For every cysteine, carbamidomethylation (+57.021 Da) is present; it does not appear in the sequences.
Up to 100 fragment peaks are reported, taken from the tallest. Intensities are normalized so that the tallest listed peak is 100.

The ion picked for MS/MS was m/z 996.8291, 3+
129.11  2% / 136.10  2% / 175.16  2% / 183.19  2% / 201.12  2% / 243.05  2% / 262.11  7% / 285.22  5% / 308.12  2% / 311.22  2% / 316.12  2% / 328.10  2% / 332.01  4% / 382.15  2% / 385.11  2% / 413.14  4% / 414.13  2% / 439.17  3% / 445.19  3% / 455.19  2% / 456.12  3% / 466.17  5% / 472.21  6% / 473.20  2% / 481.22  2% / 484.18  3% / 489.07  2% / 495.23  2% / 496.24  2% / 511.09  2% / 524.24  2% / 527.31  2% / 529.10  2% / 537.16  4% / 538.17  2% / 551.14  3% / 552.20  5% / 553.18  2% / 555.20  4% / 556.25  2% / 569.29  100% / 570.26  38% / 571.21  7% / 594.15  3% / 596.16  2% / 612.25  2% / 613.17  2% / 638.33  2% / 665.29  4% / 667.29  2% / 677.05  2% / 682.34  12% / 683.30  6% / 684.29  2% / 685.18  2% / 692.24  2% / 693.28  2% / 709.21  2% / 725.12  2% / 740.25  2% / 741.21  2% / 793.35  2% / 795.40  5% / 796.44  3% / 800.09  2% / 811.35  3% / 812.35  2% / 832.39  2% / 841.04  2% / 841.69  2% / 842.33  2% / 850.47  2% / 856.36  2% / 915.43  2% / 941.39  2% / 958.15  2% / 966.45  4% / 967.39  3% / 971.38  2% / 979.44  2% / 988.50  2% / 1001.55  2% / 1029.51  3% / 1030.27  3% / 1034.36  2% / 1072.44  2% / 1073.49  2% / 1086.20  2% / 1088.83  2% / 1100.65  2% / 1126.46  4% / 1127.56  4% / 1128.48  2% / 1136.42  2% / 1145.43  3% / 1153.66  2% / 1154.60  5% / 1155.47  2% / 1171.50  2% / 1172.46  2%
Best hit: AGLGGGAAGAGAFNVNANQTYCGNLLPPLSR
Posterior probability: 99%
Theoretical neutral mass: 2987.4672 Da; Protein match: Protein claret segregational (ncd, P20480); Precursor neutral mass: 2987.465 Da; Order not shown by the fragments: A1-G6, A10-A12, F13-N14, N16-Y21, G23-N24, P28-L29, S30-R31
What each peak is: 262.11 is y(2) +SR | 472.21 is y(4) +PL | 569.29 is y(5) +P | 285.22 is y(5)²⁺ | 682.34 is y(6) +L | 795.40 is y(7) +L | 966.45 is y(9) +GN | 1126.46 is y(10) +C | 413.14 is b(6) | 484.18 is b(7) +A | 555.20 is b(8) +A | 612.25 is b(9) +G | 811.35 is b(12) +AGA | 1072.44 is b(14) +FN | 1171.50 is b(15) +V | 552.20 is y(5)-NH3 | 466.17 is b(7)-H2O | 537.16 is b(8)-H2O | 793.35 is b(12)-H2O | 328.10 is a(5) | 473.20 is y(4)+i | 538.17 is b(8)-H2O+i | 553.18 is y(5)-NH3+i | 570.26 is y(5)+i | 812.35 is b(12)+i | 967.39 is y(9)+i | 1073.49 is b(14)+i | 1172.46 is b(15)+i

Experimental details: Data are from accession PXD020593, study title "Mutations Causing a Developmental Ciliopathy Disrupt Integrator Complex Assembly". Organisms in this study: Drosophila melanogaster and Homo sapiens. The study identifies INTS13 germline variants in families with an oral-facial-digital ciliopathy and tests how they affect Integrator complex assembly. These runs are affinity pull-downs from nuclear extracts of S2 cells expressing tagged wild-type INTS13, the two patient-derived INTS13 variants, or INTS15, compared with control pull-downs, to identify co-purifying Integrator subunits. Proteins were subjected to digestion with trypsin. The spectra were recorded on Orbitrap Fusion. Expect fragment mass errors of up to 0.5 m/z.